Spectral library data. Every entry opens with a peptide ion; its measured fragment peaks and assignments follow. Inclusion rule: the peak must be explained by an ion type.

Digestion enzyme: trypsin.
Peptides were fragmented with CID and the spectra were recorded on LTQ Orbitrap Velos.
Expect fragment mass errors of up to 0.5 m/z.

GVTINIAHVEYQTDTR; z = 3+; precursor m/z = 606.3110
240.18=2 <b3-H2O+>
276.14=10 <y2+>
353.24=5 <b4-H2O+>
371.19=3 <b4+>
391.26=3 <y3+>
492.30=10 <y4+>
493.33=1 <y4+ isotope>
517.85=9 <b10++>
554.46=38 <y14+++>
580.40=3 <b6-H2O+>
620.39=6 <y5+>
621.44=3 <y5+ isotope>
663.57=9 <b12++>
713.99=8 <b13++>
724.06=63 <y12++>
762.63=20 <b14-H2O++>
765.40=3 <y6-H2O+>
771.60=11 <b14++ or y13-H2O++>
780.66=32 <y13++>
783.41=9 <y6+>
784.51=4 <y6+ isotope>
822.19=25 <b15++ or y14-H2O++>
831.20=100 <y14++>
912.37=2 <y7+>
913.46=2 <y7+ isotope>
1011.55=2 <y8+>
1012.57=2 <y8+ isotope>
1034.65=6 <b10+>
1035.62=2 <b10+ isotope>
Estimated probability: 0.99

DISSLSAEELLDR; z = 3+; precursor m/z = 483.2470
175.05=5 <y1+>
201.12=16 <a2+>
229.11=15 <b2+>
290.09=28 <y2+>
402.20=14 <b8++>
403.22=70 <y3+ or b4+>
423.22=34 <y7++>
466.51=47 <y8++ or b9++>
514.24=16 <b10-H2O++ or y9-H2O++>
516.31=38 <y4+ or b5+>
523.31=41 <y9++ or b10++>
579.81=32 <b11++>
601.42=15 <y11-H2O++>
603.31=9 <b6+>
610.36=100 <y11++>
645.40=15 <y5+>
803.42=8 <b8+>
932.44=35 <y8+ or b9+>
Estimated probability: 0.99

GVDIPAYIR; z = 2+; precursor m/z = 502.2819
272.04=11 <b3+>
288.19=1 <y2+>
357.14=21 <a4+>
385.16=39 <b4+>
386.17=2 <b4+ isotope>
493.33=7 <parent-H2O++>
619.35=100 <y5+>
620.37=11 <y5+ isotope>
716.39=1 <b7+>
732.47=4 <y6+>
847.46=18 <y7+>
848.52=3 <y7+ isotope>
Estimated probability: 0.99